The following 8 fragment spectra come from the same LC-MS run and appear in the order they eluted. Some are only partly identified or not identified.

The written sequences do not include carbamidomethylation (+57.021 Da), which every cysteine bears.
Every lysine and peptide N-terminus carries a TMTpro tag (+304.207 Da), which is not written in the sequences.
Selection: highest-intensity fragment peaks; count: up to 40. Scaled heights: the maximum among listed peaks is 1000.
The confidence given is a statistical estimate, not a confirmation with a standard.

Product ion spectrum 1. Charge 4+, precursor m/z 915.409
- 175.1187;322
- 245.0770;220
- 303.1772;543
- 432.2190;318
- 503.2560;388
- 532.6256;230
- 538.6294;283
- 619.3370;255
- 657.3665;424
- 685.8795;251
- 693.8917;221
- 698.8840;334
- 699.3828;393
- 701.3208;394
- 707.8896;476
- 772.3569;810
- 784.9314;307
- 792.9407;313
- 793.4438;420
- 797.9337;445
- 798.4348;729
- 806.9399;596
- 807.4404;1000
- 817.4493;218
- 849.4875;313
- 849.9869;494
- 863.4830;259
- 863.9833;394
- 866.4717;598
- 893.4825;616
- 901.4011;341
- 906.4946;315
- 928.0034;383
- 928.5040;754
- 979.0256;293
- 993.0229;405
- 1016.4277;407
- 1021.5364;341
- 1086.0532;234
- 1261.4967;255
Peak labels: 175.12 = y1; 303.18 = y3; 432.22 = y4; 503.26 = y5; 657.37 = b10++; 707.89 = b11++; 806.94 = b13++; 863.48 = b14++; 928.00 = b15++; 701.32 = y7-H3PO4; 772.36 = y8-H3PO4; 901.40 = y9-H3PO4; 1016.43 = y10-H3PO4; 698.88 = b11-H2O++; 699.38 = b11-NH3++; 797.93 = b13-H2O++; 245.08 = internal ED; 798.43 = b13-H2O++ M+1; 807.44 = b13++ M+1; 863.98 = b14++ M+1; 928.50 = b15++ M+1
Best match: RRPGASPTGETPTIEEGEEDEDEAS(ph)EAEGAR via the M+2 peak - highly likely, 90%

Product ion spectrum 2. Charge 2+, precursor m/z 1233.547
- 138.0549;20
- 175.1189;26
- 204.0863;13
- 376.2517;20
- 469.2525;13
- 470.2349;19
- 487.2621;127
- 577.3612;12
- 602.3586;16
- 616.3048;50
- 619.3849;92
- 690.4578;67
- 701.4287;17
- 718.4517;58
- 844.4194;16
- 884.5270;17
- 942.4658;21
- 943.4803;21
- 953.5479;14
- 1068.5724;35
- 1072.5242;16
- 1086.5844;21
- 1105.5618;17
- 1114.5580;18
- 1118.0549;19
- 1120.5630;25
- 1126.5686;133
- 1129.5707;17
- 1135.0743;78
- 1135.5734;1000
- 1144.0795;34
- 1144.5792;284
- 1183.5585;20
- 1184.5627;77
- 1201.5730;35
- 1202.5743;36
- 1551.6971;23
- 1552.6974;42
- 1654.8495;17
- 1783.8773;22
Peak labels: 175.12 = y1; 487.26 = y4; 616.30 = y5; 844.42 = y7; 943.48 = y8; 1072.52 = y9; 1201.57 = y10; 376.25 = b1; 619.38 = b3; 718.45 = b4; 469.25 = y4-H2O; 470.23 = y4-NH3; 1183.56 = y10-H2O; 602.36 = b3-NH3; 701.43 = b4-NH3; 884.53 = b6-H3PO4; 690.46 = a4; 1184.56 = y10-H2O M+1; 1202.57 = y10 M+1
Best match: ASRVPS(ph)S(ph)DEEVVEEPQSR via the M+1 peak - almost certain, 99%

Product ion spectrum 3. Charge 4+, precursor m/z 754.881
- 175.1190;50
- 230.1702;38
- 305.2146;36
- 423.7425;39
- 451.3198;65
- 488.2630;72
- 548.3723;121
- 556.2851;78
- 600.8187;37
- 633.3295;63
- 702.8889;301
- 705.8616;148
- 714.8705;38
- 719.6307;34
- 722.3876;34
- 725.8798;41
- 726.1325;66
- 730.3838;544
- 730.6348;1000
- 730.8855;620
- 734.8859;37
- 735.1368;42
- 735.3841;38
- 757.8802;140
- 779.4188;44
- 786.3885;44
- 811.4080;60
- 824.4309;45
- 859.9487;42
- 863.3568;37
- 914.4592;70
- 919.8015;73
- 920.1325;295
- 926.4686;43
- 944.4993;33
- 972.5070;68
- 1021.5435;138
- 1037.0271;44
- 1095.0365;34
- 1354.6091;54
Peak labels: 175.12 = y1; 423.74 = b6++; 488.26 = b7++; 600.82 = b10++; 757.88 = b14++; 786.39 = b15++; 633.33 = b18+++; 722.39 = b21+++; 556.29 = y5-H3PO4; 811.41 = y8-H3PO4; 1021.54 = y10-H3PO4; 702.89 = y14-H3PO4++; 824.43 = y17-H3PO4++; 859.95 = y18-H3PO4++; 972.51 = y21-H3PO4++; 1037.03 = y22-H3PO4++; 730.38 = parent-H3PO4++++; 305.21 = cleaved tag; 730.63 = parent-H3PO4++++ M+1; 730.89 = parent-H3PO4++++ M+2
Best match: GGGVRDEGPAAAGDGLGRPLGPTPSQS(ph)R - about even, 40% / GGGVRDEGPAAAGDGLGRPLGPTPS(ph)QSR - less likely, 35% / GGGVRDEGPAAAGDGLGRPLGPT(ph)PSQSR - less likely, 15%
These differ only in where the modification sits.

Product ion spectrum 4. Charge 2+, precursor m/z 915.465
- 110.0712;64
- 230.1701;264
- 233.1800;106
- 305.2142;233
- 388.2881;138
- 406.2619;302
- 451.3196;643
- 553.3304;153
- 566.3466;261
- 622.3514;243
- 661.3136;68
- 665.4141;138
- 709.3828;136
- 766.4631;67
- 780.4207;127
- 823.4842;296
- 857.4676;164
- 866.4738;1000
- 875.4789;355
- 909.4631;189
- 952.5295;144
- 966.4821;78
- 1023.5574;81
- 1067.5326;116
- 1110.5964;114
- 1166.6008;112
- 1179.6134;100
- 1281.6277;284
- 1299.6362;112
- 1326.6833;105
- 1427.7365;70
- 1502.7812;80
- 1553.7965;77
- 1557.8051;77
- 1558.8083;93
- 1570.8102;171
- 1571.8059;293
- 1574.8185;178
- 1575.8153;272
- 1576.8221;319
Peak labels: 451.32 = y1; 566.35 = y2; 665.41 = y3; 766.46 = y4; 823.48 = y5; 952.53 = y6; 1023.56 = y7; 1110.60 = y8; 406.26 = b1; 553.33 = b2; 1179.61 = y9-H3PO4; 1326.68 = y10-H3PO4; 622.35 = b3-H3PO4; 709.38 = b4-H3PO4; 780.42 = b5-H3PO4; 909.46 = b6-H3PO4; 966.48 = b7-H3PO4; 1067.53 = b8-H3PO4; 1166.60 = b9-H3PO4; 1281.63 = b10-H3PO4; 866.47 = parent-H3PO4++; 305.21 = cleaved tag
Best match: TFS(ph)SAEGTVDK - highly likely, 95%

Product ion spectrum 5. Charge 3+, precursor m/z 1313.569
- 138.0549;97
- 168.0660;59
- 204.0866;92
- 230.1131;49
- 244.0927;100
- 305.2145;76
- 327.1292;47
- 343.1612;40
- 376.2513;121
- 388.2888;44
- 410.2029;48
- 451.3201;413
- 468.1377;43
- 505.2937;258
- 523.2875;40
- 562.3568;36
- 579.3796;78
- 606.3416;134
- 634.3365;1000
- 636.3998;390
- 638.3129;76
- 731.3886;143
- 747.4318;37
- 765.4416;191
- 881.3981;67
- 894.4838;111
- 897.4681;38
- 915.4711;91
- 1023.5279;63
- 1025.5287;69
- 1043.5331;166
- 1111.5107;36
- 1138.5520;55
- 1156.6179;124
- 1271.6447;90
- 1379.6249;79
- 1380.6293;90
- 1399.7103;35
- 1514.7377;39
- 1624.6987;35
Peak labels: 451.32 = y1; 579.38 = y2; 636.40 = y3; 765.44 = y4; 894.48 = y5; 1023.53 = y6; 1138.55 = y7; 376.25 = b1; 505.29 = b2; 634.34 = b3; 731.39 = b4; 915.47 = b6; 1043.53 = b7; 1156.62 = b8; 1271.64 = b9; 1399.71 = b10; 1514.74 = b11; 562.36 = y2-NH3; 747.43 = y4-H2O; 1379.62 = y10-H3PO4; 897.47 = b6-H2O; 1025.53 = b7-H2O; 606.34 = a3; 230.11 = internal TQ; 244.09 = internal DQ; 343.16 = internal VQD; 410.20 = internal PPSQ; 523.29 = internal PPSQL; 638.31 = internal PPSQLD; 305.21 = cleaved tag; 1380.63 = y10-H3PO4 M+1
Best match: AEEPPSQLDQDTQVQDMDEGS(ph)DDEEEGQK via the M+1 peak - highly likely, 85% / AEEPPSQLDQDT(ph)QVQDMDEGSDDEEEGQK via the M+1 peak - less likely, 5%
These differ only in where the modification sits.

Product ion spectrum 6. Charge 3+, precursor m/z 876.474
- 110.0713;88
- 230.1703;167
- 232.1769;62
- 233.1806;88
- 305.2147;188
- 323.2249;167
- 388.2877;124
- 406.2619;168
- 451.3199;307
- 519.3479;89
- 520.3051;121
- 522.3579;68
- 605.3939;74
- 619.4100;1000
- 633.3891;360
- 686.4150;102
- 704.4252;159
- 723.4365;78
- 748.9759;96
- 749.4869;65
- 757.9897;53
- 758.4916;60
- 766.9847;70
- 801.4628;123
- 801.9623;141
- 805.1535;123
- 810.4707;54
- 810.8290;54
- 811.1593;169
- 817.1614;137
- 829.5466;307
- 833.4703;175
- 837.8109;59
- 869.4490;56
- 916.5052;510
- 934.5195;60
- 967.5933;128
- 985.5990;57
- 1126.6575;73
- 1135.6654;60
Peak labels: 451.32 = y1; 522.36 = y2; 619.41 = y3; 829.55 = y5; 406.26 = b1; 519.35 = b2; 633.39 = b3; 704.43 = b4; 833.47 = b5; 985.60 = y7-H3PO4; 686.42 = b4-H2O; 916.51 = b6-H3PO4; 723.44 = b8-H3PO4++; 605.39 = a3; 305.21 = cleaved tag
Best match: TLNAET(ph)PKSS(ph)PLPAK via the M+1 peak - highly likely, 85% / TLNAET(ph)PKS(ph)SPLPAK via the M+1 peak - less likely, 10%
These differ only in where the modification sits.

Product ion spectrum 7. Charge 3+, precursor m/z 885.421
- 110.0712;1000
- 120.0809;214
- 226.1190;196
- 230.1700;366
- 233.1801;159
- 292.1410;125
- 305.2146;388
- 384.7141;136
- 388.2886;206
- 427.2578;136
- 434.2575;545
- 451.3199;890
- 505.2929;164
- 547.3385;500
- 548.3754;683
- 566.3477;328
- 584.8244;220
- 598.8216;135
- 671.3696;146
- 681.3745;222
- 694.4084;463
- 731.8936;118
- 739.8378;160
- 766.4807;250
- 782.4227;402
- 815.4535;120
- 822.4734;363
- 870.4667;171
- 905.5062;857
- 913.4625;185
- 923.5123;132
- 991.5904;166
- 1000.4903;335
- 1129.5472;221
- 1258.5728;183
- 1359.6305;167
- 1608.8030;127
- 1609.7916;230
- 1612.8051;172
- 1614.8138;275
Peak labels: 451.32 = y1; 566.35 = y2; 681.37 = y3; 782.42 = y4; 913.46 = y5; 1000.49 = y6; 1129.55 = y7; 1258.57 = y8; 1359.63 = y9; 434.26 = b1; 547.34 = b2; 694.41 = b3; 822.47 = b4; 739.84 = y10-H2O++; 905.51 = b5-H3PO4; 598.82 = b8-H3PO4++; 292.14 = internal PGH; 110.07 = imm. H; 120.08 = imm. F; 305.21 = cleaved tag
Best match: ELFQT(ph)PGHTEESMTDDK via the M+1 peak - highly likely, 85% / ELFQTPGHT(ph)EESMTDDK via the M+1 peak - less likely, 10%
These differ only in where the modification sits.

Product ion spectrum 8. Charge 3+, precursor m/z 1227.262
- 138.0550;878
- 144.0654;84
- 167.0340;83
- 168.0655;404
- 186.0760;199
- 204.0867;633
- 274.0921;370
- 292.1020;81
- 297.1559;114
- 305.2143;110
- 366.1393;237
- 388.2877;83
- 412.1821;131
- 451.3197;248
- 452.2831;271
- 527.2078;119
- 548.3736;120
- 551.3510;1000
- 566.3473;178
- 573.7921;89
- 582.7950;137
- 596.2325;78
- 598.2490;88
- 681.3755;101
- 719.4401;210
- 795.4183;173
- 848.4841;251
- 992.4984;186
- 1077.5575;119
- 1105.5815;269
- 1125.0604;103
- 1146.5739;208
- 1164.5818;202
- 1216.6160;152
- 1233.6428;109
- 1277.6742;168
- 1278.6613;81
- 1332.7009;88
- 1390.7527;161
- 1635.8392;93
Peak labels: 451.32 = y1; 566.35 = y2; 681.38 = y3; 795.42 = y4; 452.28 = b1; 551.35 = b2; 719.44 = b4; 848.48 = b5; 1077.56 = b7; 1164.58 = b8; 1277.67 = b9; 1390.75 = b10; 992.50 = y6-H3PO4; 1105.58 = y7-H3PO4; 1233.64 = y8-H3PO4; 1332.70 = y9-H3PO4; 1146.57 = b8-H2O; 297.16 = internal PAQ; 412.18 = internal PAEN; 527.21 = internal PAEND; 598.25 = internal PAQDGE; 305.21 = cleaved tag
Best match: FVPAENDSILM(ox)NPAQDGEVQLS(ph)QNDDK via the M+1 peak - highly likely, 95%

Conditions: Species sampled: Homo sapiens. Conditions of this sample: strain: HEC-50B; material: cells; time: 12 days culture; extract: phosphopeptides (Fe-NTA enrichment); mixed conditions: wild type and MAPK14 knockout, 2D monolayer and 3D spheroid; fraction: 2. Digestion of the proteins employed trypsin. These are HCD spectra acquired on Orbitrap Exploris 480.